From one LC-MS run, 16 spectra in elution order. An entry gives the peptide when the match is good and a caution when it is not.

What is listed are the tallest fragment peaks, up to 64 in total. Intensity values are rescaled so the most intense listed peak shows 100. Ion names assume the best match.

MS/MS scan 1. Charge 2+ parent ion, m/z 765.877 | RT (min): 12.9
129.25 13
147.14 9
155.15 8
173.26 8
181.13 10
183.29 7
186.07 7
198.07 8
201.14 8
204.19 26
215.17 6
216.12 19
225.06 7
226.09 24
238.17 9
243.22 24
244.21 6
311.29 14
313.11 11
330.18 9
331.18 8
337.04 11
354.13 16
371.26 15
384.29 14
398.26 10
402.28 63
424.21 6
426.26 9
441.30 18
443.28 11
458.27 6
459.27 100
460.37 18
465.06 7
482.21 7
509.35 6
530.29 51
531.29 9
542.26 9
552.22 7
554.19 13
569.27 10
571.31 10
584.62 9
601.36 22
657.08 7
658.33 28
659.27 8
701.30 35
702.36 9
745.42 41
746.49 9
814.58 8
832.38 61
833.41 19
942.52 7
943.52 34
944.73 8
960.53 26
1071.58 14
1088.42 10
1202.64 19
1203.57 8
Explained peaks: 459.27 (y5); 402.28 (y4); 832.38 (y10); 530.29 (y6); 745.42 (y9); 943.52 (y11-17); 658.33 (y8); 204.19 (y2); 960.53 (y11); 601.36 (y7); 833.41 (y10 isotope); 1202.64 (y13); 441.30 (y5-18); 460.37 (y5 isotope); 311.29 (b3-18); 1071.58 (y12-17); 384.29 (y4-18); 554.19 (b5-17); 443.28 (b4); 571.31 (b5); 1088.42 (y12); 531.29 (y6 isotope); 147.14 (y1); 746.49 (y9 isotope); 426.26 (b4-17); 173.26 (a2); 659.27 (y8 isotope); 1203.57 (y13 isotope); 814.58 (y10-18); 201.14 (b2); 186.07 (y2-18); 942.52 (y11-18); 183.29 (b2-18); 657.08 (y14-18^2)
Peptide: LSQNQQSSGAAGPTGK
Reliability: 99%
Modified residues: none
Source protein: Luc7-like protein 3 (LUC7L3, O95232)

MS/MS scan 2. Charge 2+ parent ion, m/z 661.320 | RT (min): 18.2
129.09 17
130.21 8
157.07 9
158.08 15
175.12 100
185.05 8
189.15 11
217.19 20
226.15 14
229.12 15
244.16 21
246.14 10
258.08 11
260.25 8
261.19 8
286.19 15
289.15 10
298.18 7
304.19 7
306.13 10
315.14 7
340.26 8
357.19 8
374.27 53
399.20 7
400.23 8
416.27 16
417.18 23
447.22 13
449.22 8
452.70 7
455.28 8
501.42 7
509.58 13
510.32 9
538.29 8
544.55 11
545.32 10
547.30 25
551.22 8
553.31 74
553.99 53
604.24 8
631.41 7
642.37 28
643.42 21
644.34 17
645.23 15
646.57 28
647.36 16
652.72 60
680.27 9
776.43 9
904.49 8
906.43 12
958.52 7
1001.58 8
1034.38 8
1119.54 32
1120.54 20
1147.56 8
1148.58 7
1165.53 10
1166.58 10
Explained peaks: 175.12 (y1); 553.31 (y9^2); 652.72 (precursor-18^2); 642.37 (y5); 217.19 (b2); 416.27 (y3); 286.19 (b3-18); 158.08 (y1-17); 906.43 (b8); 189.15 (a2); 776.43 (y6-17); 157.07 (y1-18); 680.27 (b6); 1001.58 (y8-17); 904.49 (y7-17); 1034.38 (b9); 1147.56 (b10); 304.19 (b3); 399.20 (y3-17)
Peptide: SESPKEPEQLR + a sodium ion in place of a proton (+21.982 Da) (site open)
Reliability: 90%

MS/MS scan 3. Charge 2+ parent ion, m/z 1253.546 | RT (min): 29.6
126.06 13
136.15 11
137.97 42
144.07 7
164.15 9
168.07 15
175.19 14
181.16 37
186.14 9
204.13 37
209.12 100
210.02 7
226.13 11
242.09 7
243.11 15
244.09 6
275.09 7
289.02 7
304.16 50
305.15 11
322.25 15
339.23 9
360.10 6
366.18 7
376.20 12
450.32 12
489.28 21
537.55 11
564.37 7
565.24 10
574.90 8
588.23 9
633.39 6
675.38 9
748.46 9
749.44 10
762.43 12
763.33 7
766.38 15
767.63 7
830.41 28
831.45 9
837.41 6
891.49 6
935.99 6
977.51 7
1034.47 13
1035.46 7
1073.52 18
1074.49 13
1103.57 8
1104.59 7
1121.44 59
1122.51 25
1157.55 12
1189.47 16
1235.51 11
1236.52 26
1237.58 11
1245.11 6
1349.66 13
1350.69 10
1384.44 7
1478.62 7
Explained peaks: 209.12 (b2); 1121.44 (y11); 304.16 (b3-18); 181.16 (a2); 1236.52 (y12); 1122.51 (y11 isotope); 489.28 (y4); 322.25 (b3); 766.38 (b7); 175.19 (y1); 1034.47 (y10); 1349.66 (y13); 376.20 (y3); 762.43 (y7); 450.32 (b4); 1237.58 (y12 isotope); 1350.69 (y13 isotope); 749.44 (b7-17); 675.38 (y6); 748.46 (b7-18); 1103.57 (y11-18); 1035.46 (y10 isotope); 564.37 (b5); 763.33 (y7 isotope); 977.51 (y9); 1478.62 (y14); 633.39 (b6-18)
Peptide: HALQNSDC(+57.02)TELDSGSQSGELSNR with an M+1 precursor
Reliability: 99%
Modified residues: carbamidomethylation on C8
Source protein: Isoform 2 of Caspase recruitment domain-containing protein 19 (CARD19, Q96LW7-2)

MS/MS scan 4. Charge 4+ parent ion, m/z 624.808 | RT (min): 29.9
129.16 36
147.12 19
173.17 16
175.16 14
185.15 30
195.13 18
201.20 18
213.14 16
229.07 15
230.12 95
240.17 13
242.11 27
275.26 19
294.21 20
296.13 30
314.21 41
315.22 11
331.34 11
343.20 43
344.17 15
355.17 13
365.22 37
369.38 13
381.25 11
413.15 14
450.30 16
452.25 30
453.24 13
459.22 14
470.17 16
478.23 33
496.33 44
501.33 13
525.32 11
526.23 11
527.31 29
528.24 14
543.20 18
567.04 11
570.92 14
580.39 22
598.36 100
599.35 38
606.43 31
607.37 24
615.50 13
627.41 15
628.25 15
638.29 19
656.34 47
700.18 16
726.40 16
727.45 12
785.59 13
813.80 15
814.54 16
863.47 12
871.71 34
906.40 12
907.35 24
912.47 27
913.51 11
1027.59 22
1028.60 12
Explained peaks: 598.36 (y5); 230.12 (b2); 656.34 (b6 or y12^2); 343.20 (b3); 599.35 (y5 isotope); 129.16 (y1-18); 871.71 (y17^2); 527.31 (a5); 912.47 (y8); 1027.59 (y9); 580.39 (y5-18); 275.26 (y2); 147.12 (y1); 638.29 (b6-18); 700.18 (y13^2); 726.40 (y6); 213.14 (b2-17); 570.92 (y10^2); 785.59 (y15^2); 501.33 (y4); 1028.60 (y9 isotope); 913.51 (y8 isotope)
Peptide: TQIPDTVN(+0.98)GGNSGNLDGEKPPEKK
Reliability: 55%
Alternative assignments: TQIPDTVNGGNSGN(+0.98)LDGEKPPEKK - 30%; TQIPDTVNGGN(+0.98)SGNLDGEKPPEKK - 10%
Source protein: Ras-related protein Rab-27B (RAB27B, O00194)

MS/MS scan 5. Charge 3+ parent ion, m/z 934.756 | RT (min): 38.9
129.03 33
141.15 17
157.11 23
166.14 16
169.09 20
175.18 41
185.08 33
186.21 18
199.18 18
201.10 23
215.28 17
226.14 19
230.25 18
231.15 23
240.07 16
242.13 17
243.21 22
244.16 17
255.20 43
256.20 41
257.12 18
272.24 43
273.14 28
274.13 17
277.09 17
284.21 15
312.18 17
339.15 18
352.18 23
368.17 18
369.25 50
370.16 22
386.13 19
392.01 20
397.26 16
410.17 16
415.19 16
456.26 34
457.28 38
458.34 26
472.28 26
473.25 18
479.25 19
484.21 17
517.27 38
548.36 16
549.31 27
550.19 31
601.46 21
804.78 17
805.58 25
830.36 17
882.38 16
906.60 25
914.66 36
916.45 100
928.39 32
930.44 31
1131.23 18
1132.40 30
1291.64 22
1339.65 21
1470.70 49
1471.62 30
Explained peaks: 369.25 (y3); 1470.70 (y13); 255.20 (y2-17); 272.24 (y2); 175.18 (y1); 517.27 (a6); 185.08 (b2); 928.39 (precursor-18^3); 930.44 (y8); 1471.62 (y13 isotope); 1132.40 (y10); 352.18 (y3-17); 157.11 (a2 or y1-18)
Peptide: SPASDSETEDALKPQISDSESEEPPR with an M+1 precursor
Reliability: 90%
Modified residues: none
Source protein: Protein IWS1 homolog (IWS1, Q96ST2)

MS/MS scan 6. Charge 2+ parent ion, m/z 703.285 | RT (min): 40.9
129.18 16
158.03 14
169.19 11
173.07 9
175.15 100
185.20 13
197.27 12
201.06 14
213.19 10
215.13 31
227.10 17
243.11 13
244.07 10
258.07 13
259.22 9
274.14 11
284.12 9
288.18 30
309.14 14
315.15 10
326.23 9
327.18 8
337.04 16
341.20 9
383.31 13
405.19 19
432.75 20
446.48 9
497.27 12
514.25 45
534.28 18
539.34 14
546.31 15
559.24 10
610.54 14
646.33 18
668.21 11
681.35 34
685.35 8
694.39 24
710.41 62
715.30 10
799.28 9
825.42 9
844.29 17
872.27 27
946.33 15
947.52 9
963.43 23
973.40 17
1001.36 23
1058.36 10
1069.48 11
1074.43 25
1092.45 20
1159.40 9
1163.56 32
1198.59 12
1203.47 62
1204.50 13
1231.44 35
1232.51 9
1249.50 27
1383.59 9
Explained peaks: none made
Peptide: no reliable match

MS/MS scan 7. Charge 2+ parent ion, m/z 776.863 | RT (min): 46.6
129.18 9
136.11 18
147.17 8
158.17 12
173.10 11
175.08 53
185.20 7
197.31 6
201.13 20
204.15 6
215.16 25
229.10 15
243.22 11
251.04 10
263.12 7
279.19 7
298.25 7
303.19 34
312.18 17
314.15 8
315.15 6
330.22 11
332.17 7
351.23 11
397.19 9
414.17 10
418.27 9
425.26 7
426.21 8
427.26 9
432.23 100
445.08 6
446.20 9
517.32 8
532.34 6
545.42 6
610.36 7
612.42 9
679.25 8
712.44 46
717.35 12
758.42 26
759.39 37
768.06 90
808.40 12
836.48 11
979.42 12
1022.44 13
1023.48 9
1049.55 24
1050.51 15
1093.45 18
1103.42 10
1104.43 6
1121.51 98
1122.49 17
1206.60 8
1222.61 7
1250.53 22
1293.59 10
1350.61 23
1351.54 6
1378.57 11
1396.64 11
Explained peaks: 432.23 (y4); 1121.51 (b11); 768.06 (precursor-18^2); 175.08 (y1); 712.44 (y14^2); 303.19 (y3); 215.16 (a2); 1350.61 (a14); 1250.53 (b12); 1093.45 (y11-17); 312.18 (b3-18); 1122.49 (b11 isotope); 229.10 (y2-17); 1022.44 (y10-17); 717.35 (y7); 158.17 (y1-17); 808.40 (a8); 243.22 (b2); 1378.57 (b14); 330.22 (b3); 836.48 (b8); 414.17 (y4-18); 1293.59 (y13-17); 1103.42 (b11-18); 612.42 (y12^2); 1023.48 (y10-17 isotope); 1206.60 (y12-17); 425.26 (b4-18); 1222.61 (a12)
Peptide: ELSLAGNELGDEGAR with a sodium ion in place of a proton (+21.982 Da) (unlocalised)
Reliability: 90%
Source protein: Ribonuclease inhibitor (RNH1, P13489)

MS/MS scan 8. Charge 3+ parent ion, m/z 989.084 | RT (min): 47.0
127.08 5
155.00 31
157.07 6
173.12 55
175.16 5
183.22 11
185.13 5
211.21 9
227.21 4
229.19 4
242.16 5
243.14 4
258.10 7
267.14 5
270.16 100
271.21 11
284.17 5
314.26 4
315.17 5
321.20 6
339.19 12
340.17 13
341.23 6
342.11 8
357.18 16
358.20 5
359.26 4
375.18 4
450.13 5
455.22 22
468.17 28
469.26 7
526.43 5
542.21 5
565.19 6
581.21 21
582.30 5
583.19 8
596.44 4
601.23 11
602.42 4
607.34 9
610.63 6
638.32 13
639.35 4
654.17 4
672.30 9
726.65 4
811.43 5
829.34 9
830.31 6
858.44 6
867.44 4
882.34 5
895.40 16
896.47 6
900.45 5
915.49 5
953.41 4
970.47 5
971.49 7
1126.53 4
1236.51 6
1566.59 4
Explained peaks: 270.16 (y3); 173.12 (y2); 155.00 (y2-18); 468.17 (b4); 581.21 (b5); 895.40 (b8); 357.18 (y4); 340.17 (y4-17); 638.32 (b6); 339.19 (b3); 469.26 (b4 isotope); 1236.51 (b11); 896.47 (b8 isotope); 321.20 (b3-18); 185.13 (b2-17); 358.20 (y4 isotope); 582.30 (b5 isotope); 450.13 (b4-18); 1566.59 (b15); 953.41 (b18^2); 867.44 (a8); 639.35 (b6 isotope)
Peptide: NSHELGPC(+57.02)PEDGSDAPLEDSTADAAASPGP with an M+1 precursor
Reliability: 90%
Modified residues: carbamidomethylation on C8
Source protein: Rho guanine nucleotide exchange factor 11 (ARHGEF11, O15085)

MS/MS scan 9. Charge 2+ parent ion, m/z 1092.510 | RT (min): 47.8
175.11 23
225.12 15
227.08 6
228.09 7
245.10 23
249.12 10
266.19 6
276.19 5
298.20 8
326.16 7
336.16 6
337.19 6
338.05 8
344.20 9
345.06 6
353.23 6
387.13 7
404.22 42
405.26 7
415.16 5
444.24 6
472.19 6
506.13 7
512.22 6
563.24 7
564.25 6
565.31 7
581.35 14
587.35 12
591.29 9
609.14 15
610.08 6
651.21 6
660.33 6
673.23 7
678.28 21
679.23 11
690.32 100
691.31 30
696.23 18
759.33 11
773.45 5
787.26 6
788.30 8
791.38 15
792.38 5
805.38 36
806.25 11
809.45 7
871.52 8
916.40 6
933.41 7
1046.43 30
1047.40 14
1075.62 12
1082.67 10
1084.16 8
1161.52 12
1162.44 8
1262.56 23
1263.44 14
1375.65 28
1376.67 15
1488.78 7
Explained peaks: 690.32 (y6); 404.22 (y3); 805.38 (y7); 1046.43 (y9); 691.31 (y6 isotope); 1375.65 (y12); 245.10 (b2); 1262.56 (y11); 175.11 (y1); 678.28 (b6-18); 696.23 (b6); 609.14 (b5); 1376.67 (y12 isotope); 791.38 (b7-18); 1047.40 (y9 isotope); 1263.44 (y11 isotope); 581.35 (y10^2 or a5); 1161.52 (y10); 806.25 (y7 isotope); 591.29 (b5-18); 344.20 (b3); 788.30 (y7-17 or y14^2); 1162.44 (y10 isotope); 1488.78 (y13); 809.45 (b7); 326.16 (b3-18); 228.09 (b2-17); 673.23 (y6-17); 933.41 (y8); 405.26 (y3 isotope); 387.13 (y3-17); 444.24 (a4); 227.08 (b2-18); 787.26 (y7-18); 610.08 (b5 isotope); 472.19 (b4); 916.40 (y8-17); 512.22 (b9^2); 276.19 (y2)
Peptide: EDVQHSIITDLQN(+0.98)GNDQTR
Reliability: 95%
Modified residues: deamidation on N13
Source protein: DNA polymerase delta catalytic subunit (POLD1, P28340)

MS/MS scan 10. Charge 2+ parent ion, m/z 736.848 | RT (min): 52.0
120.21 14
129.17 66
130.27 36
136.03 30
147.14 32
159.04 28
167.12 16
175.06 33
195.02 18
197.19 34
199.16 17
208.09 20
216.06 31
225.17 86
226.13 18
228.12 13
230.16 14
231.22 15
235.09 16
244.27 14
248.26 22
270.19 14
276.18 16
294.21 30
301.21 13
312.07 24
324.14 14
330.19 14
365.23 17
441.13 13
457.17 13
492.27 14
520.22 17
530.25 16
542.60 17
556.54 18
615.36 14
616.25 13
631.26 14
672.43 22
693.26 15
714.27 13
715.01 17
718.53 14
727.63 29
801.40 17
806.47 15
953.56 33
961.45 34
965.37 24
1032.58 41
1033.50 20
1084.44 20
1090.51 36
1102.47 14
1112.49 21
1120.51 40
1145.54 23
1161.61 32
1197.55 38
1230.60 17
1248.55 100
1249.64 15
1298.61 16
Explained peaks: 1248.55 (y10); 225.17 (b2); 129.17 (y1-18); 1090.51 (y8); 197.19 (a2); 953.56 (y7); 147.14 (y1); 1161.61 (y9); 294.21 (b3-18); 965.37 (b8); 312.07 (b3); 248.26 (y2); 1112.49 (b9); 1084.44 (a9); 1230.60 (y10-18); 520.22 (b5); 365.23 (b4-18); 1298.61 (a11); 806.47 (y6); 231.22 (y2-17); 1249.64 (y10 isotope); 230.16 (y2-18); 120.21 (imm(F)); 492.27 (a5)
Peptide: SHSAHFFEFLTK and a sodium ion in place of a proton (+21.982 Da), position not fixed by the fragments
Reliability: 90%

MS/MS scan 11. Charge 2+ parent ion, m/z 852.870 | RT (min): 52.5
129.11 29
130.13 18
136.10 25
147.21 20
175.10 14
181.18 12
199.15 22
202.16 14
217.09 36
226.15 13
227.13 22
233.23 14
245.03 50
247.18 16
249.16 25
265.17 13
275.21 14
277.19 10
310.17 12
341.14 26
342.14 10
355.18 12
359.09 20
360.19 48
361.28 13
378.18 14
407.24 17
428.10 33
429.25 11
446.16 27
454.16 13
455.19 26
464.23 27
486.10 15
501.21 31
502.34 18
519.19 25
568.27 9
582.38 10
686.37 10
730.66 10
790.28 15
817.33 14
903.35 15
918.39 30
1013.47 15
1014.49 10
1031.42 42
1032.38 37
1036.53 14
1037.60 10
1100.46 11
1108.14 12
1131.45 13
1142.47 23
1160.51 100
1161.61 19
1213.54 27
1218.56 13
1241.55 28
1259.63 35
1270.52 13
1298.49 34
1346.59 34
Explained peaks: 1160.51 (y10); 245.03 (b2); 1031.42 (y9); 217.09 (a2); 1259.63 (y11); 1298.49 (b12); 1346.59 (y12); 428.10 (b4-18); 918.39 (y8); 129.11 (y1-18); 1241.55 (b11 or y11-18); 446.16 (b4); 464.23 (y4); 341.14 (b3-18); 136.10 (imm(Y)); 1142.47 (y10-18); 227.13 (b2-18); 359.09 (b3); 147.21 (y1); 1161.61 (y10 isotope); 407.24 (y3); 1013.47 (y9-18); 817.33 (y7); 1270.52 (a12); 310.17 (y2); 429.25 (b4-18 isotope); 686.37 (y6)
Peptide: DENSVELTMAEGPYK plus a sodium ion in place of a proton (+21.982 Da), site not determined
Reliability: 90%
Source protein: Neutral alpha-glucosidase AB (GANAB, Q14697)

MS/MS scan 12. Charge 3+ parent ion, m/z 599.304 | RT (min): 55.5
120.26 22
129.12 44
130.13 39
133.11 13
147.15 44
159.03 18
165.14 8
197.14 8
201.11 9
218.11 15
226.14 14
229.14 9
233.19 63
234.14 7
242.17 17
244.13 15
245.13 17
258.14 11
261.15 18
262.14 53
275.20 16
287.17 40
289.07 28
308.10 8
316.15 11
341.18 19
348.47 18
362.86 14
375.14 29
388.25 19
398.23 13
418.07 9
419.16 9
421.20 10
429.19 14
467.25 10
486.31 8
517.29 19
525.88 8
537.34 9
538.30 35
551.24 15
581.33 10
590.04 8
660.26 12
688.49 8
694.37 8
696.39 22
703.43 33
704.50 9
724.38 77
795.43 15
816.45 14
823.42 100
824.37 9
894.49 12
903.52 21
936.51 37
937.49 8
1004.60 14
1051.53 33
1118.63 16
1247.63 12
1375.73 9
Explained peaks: 233.19 (a2); 129.12 (y1-18); 147.15 (y1); 538.30 (b10-18^2); 703.43 (y5); 903.52 (y7); 388.25 (y3); 517.29 (y4); 261.15 (b2); 159.03 (imm(W)); 275.20 (y2); 1118.63 (y9); 816.45 (y6); 1004.60 (y8); 1247.63 (y10); 660.26 (b6-18 or y11^2); 258.14 (y2-17); 421.20 (b3); 1375.73 (y12); 704.50 (y5 isotope); 688.49 (y12^2)
Peptide: LFC(+57.02)GAENTSLWELKK
Reliability: 99%
Modified residues: carbamidomethylation on C3
Source protein: CCAAT/enhancer-binding protein zeta (CEBPZ, Q03701)

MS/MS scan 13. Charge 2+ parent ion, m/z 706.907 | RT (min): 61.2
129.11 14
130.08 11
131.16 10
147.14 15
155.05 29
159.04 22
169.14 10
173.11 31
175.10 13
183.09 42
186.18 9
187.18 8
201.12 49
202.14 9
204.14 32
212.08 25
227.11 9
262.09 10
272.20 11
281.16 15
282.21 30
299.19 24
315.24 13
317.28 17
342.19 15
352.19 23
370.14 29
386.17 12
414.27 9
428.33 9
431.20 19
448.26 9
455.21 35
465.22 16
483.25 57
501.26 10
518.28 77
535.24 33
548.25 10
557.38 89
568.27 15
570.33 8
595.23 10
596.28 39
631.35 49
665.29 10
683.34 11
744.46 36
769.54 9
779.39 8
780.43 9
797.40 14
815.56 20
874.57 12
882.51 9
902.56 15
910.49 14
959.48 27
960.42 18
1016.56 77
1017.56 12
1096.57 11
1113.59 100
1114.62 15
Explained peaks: 1113.59 (y12); 557.38 (y12^2); 518.28 (y5); 1016.56 (y11); 483.25 (a6); 631.35 (y6); 201.12 (b2); 183.09 (b2-18); 744.46 (y7); 204.14 (y2); 173.11 (a2); 282.21 (b3-18); 959.48 (y10); 299.19 (y3-18); 815.56 (y8); 431.20 (y4); 960.42 (y10 isotope); 317.28 (y3); 147.14 (y1); 902.56 (y9); 1114.62 (y12 isotope); 129.11 (y1-18); 1017.56 (y11 isotope); 1096.57 (b12); 272.20 (a3); 501.26 (y5-17); 186.18 (y2-18); 570.33 (a7)
Peptide: ISVPGGSALISNLGK
Reliability: 99%
Modified residues: none
Source protein: Host cell factor 1 (HCFC1, P51610)

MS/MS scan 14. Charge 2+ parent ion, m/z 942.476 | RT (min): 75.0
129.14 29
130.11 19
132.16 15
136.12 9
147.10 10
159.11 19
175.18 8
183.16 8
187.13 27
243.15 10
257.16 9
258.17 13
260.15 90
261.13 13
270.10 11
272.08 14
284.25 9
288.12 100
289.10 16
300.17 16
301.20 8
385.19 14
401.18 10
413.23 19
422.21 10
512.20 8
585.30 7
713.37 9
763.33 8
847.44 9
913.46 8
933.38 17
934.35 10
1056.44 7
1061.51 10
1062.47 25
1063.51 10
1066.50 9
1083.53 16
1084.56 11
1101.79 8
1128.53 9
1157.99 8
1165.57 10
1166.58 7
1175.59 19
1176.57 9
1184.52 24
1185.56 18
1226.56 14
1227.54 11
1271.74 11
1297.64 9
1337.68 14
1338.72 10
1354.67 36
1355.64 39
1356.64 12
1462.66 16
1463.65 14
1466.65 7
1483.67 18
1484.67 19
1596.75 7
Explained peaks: 288.12 (b2); 260.15 (a2); 1354.67 (y13); 129.14 (y1-18); 1184.52 (y11); 159.11 (imm(W)); 1484.67 (y14 isotope); 1483.67 (y14); 1185.56 (y11 isotope); 933.38 (precursor-18^2); 1083.53 (y10); 1462.66 (b14); 1337.68 (y13-17); 1463.65 (b14 isotope); 258.17 (y2-17); 270.10 (b2-18); 1084.56 (y10 isotope); 1338.72 (y13-17 isotope); 401.18 (b3); 422.21 (y3); 147.10 (y1); 713.37 (y6); 1066.50 (y10-17); 1297.64 (y12); 257.16 (y2-18); 913.46 (y8); 512.20 (b4-18); 1466.65 (y14-17); 1596.75 (y15)
Peptide: TWIEGLTGLSIGPDFQK plus a sodium ion in place of a proton (+21.982 Da), site not determined
Reliability: 90%
Source protein: Calponin-2 (CNN2, Q99439)

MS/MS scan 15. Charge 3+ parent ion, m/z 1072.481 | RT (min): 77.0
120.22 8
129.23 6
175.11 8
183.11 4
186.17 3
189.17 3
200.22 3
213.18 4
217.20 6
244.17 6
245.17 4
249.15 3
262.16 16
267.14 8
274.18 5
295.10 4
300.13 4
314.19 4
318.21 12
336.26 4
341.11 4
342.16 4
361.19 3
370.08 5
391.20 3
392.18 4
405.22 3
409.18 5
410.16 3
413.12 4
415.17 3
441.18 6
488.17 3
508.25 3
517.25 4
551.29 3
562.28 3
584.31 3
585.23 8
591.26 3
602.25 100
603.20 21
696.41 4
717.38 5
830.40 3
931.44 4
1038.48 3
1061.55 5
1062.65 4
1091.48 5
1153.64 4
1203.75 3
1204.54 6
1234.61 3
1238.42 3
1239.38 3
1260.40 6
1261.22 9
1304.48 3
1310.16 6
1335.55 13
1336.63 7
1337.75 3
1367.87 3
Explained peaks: 602.25 (y5); 603.20 (y5 isotope); 262.16 (y2); 1335.55 (y11); 318.21 (b3-18); 120.22 (imm(F)); 175.11 (y1); 585.23 (y5-17); 1336.63 (y11 isotope); 1310.16 (y23^2); 244.17 (y2-18); 717.38 (y6); 1091.48 (y9); 696.41 (b6); 1153.64 (y20^2); 931.44 (y8); 336.26 (b3); 189.17 (b2); 488.17 (y4-17); 830.40 (y7); 391.20 (y3); 584.31 (y5-18)
Peptide: STFFNVLTNSQASAENFPFC(+57.02)TIDPNESR with a sodium ion in place of a proton (+21.982 Da) (unlocalised)
Reliability: 90%
Source protein: Obg-like ATPase 1 (OLA1, Q9NTK5)

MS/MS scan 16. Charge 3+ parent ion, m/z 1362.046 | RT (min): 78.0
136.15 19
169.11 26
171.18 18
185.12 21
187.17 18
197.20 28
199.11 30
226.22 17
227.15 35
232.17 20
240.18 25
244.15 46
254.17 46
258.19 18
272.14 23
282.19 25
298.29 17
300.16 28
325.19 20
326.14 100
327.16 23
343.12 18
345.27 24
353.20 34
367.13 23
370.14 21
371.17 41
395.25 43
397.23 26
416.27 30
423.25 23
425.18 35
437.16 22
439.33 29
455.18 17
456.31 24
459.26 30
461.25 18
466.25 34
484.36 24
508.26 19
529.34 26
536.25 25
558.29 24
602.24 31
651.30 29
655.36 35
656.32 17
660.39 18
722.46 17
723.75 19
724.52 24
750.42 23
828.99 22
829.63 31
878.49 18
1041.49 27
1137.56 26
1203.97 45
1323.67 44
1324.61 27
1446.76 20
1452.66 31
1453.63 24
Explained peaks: 254.17 (b3-18); 244.15 (y2); 1203.97 (y23^2 or y24-98^2); 371.17 (b4); 655.36 (y7); 227.15 (y2-17); 353.20 (b4-18); 466.25 (b5-18); 459.26 (y5); 558.29 (y6); 724.52 (y14^2 or y8-98); 456.31 (a5); 484.36 (b5); 272.14 (b3); 370.14 (y4-18); 185.12 (b2); 1446.76 (y15-98); 136.15 (imm(Y)); 656.32 (y7 isotope); 226.22 (y2-18)
Peptide: LASVLLYSDYGIGEVPVEPLDVPLPSTIRPAS(+79.97)PVAGSPK
Reliability: 80%
Alternative assignments: LASVLLYSDYGIGEVPVEPLDVPLPS(+79.97)TIRPASPVAGSPK - 5%
Source protein: Bifunctional coenzyme A synthase (COASY, Q13057)

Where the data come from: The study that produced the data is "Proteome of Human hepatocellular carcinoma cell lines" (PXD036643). Sample source (organism): Homo sapiens. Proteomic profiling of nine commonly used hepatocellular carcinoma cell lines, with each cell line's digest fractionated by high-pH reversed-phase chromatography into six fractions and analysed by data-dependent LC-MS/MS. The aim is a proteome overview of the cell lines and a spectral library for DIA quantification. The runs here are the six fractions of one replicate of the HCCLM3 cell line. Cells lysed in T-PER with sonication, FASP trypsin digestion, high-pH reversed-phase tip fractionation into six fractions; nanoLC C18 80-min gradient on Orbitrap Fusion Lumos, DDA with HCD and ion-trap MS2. Sample details: run type: fraction series; strain: HCCLM3; material: cultured cells; health: hepatocellular carcinoma; medium: DMEM with 10% fetal bovine serum; extract: whole-cell lysate tryptic peptides, high-pH reversed-phase fractionated; fraction: 1. Peptides were produced with trypsin as the protease. Fragmentation was done with HCD. Low-resolution MS/MS; allow 0.5 m/z on fragment masses.